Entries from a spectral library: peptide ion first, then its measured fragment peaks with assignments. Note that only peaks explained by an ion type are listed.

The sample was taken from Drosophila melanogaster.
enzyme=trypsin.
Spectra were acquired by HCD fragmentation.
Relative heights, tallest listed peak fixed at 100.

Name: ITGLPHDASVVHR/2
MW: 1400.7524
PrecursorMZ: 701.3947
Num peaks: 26
110.072 9 imm H
175.120 19 y1
187.145 6 a2
197.129 5 b2-H2O
207.125 6 int(PH-CO)
215.140 13 b2
235.120 17 int(PH)
244.167 5 a3
254.151 44 b3-H2O
272.162 29 b3
312.179 7 y2
350.147 6 int(PHD)
357.251 23 a4
385.246 5 b4
460.741 13 y8 2+
509.267 42 y9 2+
594.322 4 y11 2+
597.351 9 y5
644.847 9 y12 2+
668.388 23 y6
692.384 5 p-H2O 2+
783.415 36 y7
920.473 14 y8
1017.527 100 y9
1187.637 7 y11
1288.690 5 y12
Match confidence: probable, 90%

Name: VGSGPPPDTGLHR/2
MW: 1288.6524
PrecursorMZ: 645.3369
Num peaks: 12
110.072 15 imm H
129.103 42 a2
157.098 29 b2
175.120 31 y1
283.142 10 b4-H2O
301.152 7 b4
446.735 13 y8 2+
583.333 34 y5
595.804 9 y12 2+
795.412 57 y7
892.466 100 y8
989.521 33 y9
Match confidence: confident, 99%

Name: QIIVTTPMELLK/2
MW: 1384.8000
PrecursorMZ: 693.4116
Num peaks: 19
129.103 51 y1-H2O
130.087 20 y1-NH3
147.114 41 y1
214.156 100 a2
224.141 39 b2-H2O
225.125 18 b2-NH3
242.151 76 b2
260.198 13 y2
337.224 25 b3-H2O
338.209 28 b3-NH3
355.235 21 b3
373.283 18 y3
471.229 21 int(PMEL)
584.316 16 int(PMELL)
730.419 65 y6
831.468 24 y7
932.515 79 y8
1031.583 51 y9
1144.669 65 y10
Match confidence: confident, 99%

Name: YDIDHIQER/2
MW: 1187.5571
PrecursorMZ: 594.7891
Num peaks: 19
101.072 7 imm Q
110.072 41 imm H
136.076 100 imm Y
175.120 44 y1
242.150 7 int(IQ)
251.103 16 a2
279.099 39 b2
304.164 9 y2
366.178 14 int(IDH)
432.221 36 y3
455.740 6 y7 2+
513.255 7 y8 2+
545.306 37 y4
616.275 13 a5
644.268 9 b5
682.366 54 y5
797.393 51 y6
910.476 20 y7
1025.503 13 y8
Match confidence: confident, 99%